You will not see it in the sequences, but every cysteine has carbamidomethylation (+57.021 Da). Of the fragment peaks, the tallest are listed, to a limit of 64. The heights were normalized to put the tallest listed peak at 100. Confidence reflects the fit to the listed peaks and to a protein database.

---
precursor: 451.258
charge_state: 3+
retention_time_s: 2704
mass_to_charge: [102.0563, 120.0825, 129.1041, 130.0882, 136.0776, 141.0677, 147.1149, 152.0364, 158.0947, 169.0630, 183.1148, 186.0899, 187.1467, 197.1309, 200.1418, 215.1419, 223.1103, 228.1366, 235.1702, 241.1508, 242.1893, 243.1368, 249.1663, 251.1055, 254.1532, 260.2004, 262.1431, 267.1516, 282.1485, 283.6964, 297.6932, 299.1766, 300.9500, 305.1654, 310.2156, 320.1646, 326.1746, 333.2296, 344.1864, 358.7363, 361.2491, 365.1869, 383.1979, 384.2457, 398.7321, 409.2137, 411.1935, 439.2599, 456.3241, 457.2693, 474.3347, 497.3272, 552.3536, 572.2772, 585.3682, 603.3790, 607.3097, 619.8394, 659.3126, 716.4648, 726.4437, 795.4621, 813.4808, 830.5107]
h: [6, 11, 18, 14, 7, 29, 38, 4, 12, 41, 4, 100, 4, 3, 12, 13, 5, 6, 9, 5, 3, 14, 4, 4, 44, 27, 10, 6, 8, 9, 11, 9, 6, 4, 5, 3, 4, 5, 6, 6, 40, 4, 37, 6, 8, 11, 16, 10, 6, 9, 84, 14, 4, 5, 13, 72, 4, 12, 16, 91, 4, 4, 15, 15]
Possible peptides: {"INRLPVSYFDK": 0.99}
Mods: none | Chemical formula: C63H98N16O17 | Calculated monoisotopic mass: 1350.7296 Da | Intensity explained: 18% | Precursor neutral mass: 1350.752 Da
Assignments:
120.0825 F immonium
129.1041 y1-H2O
130.0882 y1-NH3
136.0776 Y immonium
147.1149 y1
200.1418 a2
228.1366 b2
249.1663 b4++
262.1431 y2
297.6932 b5++
409.2137 y3
497.3272 b4
572.2772 y4
619.8394 y10++
659.3126 y5

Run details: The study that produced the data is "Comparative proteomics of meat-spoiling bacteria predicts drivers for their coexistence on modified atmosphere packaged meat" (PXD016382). The sample was digested using trypsin. Tandem mass spectra were obtained on Q Exactive HF-X by means of HCD fragmentation.